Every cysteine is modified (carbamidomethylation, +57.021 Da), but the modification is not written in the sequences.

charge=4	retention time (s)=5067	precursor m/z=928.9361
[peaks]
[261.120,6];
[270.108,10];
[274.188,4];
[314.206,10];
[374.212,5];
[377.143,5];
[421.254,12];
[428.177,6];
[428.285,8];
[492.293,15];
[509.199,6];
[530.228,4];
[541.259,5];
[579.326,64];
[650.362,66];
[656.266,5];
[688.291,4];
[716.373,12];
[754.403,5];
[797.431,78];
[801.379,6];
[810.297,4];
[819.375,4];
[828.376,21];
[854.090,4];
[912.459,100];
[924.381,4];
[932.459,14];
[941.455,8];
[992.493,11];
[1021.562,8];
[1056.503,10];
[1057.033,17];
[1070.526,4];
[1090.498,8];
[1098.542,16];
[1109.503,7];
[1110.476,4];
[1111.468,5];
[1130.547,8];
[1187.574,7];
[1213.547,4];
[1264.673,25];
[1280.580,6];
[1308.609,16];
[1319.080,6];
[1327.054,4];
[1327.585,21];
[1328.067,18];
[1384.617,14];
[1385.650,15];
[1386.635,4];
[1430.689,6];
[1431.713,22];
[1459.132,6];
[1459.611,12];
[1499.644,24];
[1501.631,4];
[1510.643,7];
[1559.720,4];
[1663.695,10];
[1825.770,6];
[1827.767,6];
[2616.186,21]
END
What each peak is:
b3-H2O	270.108
y2	274.188
int LM[+15.9949]I	374.212
y3	421.254
b5-H2O	428.177
y4	492.293
b6-H2O	541.259
y5	579.326
y6	650.362
b7-H2O	688.291
y7	797.431
b8-H2O	801.379
b8	819.375
y8	912.459
b9	932.459
y9	1098.542
y10	1213.547
y23 2+	1327.054
y11	1327.585
y12	1384.617
y13	1499.644
y15	1825.770
Suggested sequence: GTESALM[+15.9949]IIKPTADDAEKYYN[+0.9840]GNDWDFASAFVR
Estimated confidence: 98%
Formula: C165H242N40O56S
Monoisotopic mass: 3711.7039 Da
Error: +3.1 ppm
Matched intensity: 56%
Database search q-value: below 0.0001
Protein match: 5-oxoprolinase (SMACR_03136, A0A8S8ZXX1)
Organism: Sordaria macrospora
Precursor neutral mass: 3711.715 Da

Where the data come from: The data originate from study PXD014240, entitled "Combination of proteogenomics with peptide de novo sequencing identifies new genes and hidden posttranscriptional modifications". Biological source: Sordaria macrospora. Sample details: strain: R19027 (wild type); genotype: wild type; genome: PRJNA391581; material: mycelium; time: 7 days; medium: BMM liquid medium; method: trypsin digestion, pH 8. Protein digestion was performed with trypsin.